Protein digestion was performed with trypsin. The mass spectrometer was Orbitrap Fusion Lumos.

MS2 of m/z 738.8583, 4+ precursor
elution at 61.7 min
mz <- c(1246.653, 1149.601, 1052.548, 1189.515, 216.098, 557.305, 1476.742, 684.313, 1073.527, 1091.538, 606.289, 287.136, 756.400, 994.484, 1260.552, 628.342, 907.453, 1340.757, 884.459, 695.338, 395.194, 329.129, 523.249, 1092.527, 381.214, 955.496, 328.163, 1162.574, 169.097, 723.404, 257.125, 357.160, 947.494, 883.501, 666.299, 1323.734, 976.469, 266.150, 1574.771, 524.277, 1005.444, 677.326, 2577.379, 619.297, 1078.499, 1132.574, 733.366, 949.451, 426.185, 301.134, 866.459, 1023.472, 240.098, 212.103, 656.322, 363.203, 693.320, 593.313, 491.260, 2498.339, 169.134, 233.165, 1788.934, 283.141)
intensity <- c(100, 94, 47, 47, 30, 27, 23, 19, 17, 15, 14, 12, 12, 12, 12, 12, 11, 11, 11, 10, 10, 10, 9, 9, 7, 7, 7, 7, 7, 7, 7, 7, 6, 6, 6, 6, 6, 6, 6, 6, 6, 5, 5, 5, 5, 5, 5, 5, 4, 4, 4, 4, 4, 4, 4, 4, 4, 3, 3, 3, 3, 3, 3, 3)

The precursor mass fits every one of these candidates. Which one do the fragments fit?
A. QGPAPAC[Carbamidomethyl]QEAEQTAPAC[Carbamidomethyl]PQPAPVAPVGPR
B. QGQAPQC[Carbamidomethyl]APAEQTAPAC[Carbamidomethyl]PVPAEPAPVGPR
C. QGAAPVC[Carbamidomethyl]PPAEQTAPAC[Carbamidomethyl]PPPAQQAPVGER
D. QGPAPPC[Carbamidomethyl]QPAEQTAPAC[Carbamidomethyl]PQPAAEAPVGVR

C

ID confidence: 99%
Assigned peaks:
169.097: AP internal
240.098: b3-NH3
257.125: b3
266.150: PPA internal
287.136: y2-NH3
328.163: b4
329.129: PAC[Carbamidomethyl] internal
357.160: PVC[Carbamidomethyl] internal
363.203: PPPA internal
395.194: PPAE internal
491.260: PPPAQ internal
523.249: PPAEQ internal
524.277: b6
557.305: y5
628.342: y6
656.322: a7
666.299: b7-H2O
684.313: b7
695.338: y13-NH3^2+
756.400: y7
884.459: y8
949.451: b10
955.496: y9
1052.548: y10
1078.499: b11
1132.574: y11-NH3
1149.601: y11
1246.653: y12
1574.771: y15